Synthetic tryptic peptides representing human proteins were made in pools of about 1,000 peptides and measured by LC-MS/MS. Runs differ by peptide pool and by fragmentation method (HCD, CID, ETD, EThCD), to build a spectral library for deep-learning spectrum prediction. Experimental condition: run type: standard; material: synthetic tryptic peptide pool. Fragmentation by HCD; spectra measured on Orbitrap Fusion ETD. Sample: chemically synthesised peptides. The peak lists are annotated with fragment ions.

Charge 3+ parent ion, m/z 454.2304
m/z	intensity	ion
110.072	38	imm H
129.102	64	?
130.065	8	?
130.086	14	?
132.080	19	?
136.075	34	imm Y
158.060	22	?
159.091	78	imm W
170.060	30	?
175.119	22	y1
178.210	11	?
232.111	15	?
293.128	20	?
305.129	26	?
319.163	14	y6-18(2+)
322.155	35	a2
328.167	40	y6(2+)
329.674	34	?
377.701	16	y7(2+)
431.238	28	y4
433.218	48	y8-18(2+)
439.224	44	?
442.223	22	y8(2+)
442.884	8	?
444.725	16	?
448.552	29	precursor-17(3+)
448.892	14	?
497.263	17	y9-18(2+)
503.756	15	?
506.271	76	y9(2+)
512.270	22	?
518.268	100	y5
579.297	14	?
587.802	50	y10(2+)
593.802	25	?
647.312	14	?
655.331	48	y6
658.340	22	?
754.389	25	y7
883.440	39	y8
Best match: WYKEVHSGQAR
Certainty: secure, 99%
Modifications: none
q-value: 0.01
Measured neutral mass: 1359.669 Da